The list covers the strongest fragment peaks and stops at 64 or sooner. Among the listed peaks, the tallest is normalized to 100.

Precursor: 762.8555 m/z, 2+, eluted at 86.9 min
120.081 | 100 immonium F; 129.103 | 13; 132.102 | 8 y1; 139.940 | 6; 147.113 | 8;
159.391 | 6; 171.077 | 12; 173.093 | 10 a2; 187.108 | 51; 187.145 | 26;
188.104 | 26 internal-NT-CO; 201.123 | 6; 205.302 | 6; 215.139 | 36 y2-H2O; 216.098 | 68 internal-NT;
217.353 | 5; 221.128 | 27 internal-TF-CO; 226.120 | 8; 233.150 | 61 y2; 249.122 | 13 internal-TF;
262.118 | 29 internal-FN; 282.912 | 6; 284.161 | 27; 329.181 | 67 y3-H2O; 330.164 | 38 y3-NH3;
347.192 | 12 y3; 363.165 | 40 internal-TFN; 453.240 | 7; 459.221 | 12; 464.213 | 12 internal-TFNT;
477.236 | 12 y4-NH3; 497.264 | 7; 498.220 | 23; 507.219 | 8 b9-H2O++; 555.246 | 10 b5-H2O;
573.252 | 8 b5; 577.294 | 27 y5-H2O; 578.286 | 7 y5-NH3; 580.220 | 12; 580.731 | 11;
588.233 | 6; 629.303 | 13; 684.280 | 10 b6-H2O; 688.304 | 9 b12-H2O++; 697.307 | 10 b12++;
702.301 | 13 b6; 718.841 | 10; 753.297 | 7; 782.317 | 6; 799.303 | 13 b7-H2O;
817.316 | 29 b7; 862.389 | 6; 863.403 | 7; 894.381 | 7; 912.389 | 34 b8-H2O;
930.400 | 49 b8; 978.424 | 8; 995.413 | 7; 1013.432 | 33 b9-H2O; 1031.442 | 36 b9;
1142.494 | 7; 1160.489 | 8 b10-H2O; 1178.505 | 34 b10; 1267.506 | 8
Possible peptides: {"EADKEEDITFNTL": "99%"}
Calculated mass: 1523.6991 Da
Cleavages seen: 8 of 12
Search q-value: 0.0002
From protein: Relaxosome protein TraY (traY, P06627)
Position in protein: 119-131
Organism: Escherichia coli

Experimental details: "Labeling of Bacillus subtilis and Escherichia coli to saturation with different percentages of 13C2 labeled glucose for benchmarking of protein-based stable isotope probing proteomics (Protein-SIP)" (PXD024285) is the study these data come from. The study covers Escherichia coli and Bacillus subtilis subsp. subtilis 6051-HGW. Experimental condition: strain: K12; material: cells; medium: M9 minimal medium with glucose; treatment: glucose-2-13C labeling; dose: 0% 13C2 glucose (natural abundance). enzyme=trypsin. Instrument: Q Exactive Plus, HCD.